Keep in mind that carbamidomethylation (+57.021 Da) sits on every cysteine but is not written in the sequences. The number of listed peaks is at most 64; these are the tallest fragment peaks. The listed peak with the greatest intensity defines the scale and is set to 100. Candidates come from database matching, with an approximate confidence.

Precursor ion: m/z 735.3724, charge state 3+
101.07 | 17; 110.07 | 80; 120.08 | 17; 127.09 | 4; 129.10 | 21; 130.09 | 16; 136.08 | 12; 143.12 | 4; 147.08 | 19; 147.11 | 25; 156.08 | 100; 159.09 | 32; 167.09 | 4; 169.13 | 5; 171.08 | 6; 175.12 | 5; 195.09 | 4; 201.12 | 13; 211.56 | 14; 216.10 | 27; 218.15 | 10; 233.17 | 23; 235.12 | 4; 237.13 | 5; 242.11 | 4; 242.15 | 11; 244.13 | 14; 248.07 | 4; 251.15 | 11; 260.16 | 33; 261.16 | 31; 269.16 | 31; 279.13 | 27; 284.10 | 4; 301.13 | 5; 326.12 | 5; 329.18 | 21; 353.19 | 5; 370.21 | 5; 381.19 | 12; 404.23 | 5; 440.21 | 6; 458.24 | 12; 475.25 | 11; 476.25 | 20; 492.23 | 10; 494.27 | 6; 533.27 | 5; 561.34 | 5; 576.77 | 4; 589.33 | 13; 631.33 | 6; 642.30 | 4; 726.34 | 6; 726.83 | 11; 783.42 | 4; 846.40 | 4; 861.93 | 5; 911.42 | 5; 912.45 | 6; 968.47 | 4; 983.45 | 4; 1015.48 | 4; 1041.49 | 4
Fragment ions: y1 +H 156.08; y2 +L 269.16; y7 846.40; y8 +H 983.45; y8^2+ 492.23; y16^2+ 912.45; b3 +VSG 244.13; b4 +H 381.19; b5 +L 494.27; b6 +H 631.33; b18^2+ 968.47; y2-H2O 251.15; a4 353.19; imm(H) 110.07; imm(F) 120.08
Peptide candidates: {"VSGHLHVGHTPVHFTDVDLH": 0.90}
Elemental formula: C99H146N30O28
Monoisotopic mass: 2203.0923 Da
Error: +1.4 ppm
Matched intensity: 36%
Source protein: Nidogen-2 (NID2, Q14112)
Position in protein: 536-555
Protein's organism: Homo sapiens
Termini: one end was not made by the enzyme

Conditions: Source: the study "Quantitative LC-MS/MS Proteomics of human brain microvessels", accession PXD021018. The sample derives from Homo sapiens. Enzyme used for proteolysis: trypsin. For these measurements the instrument was Q Exactive HF and fragmentation was done by HCD.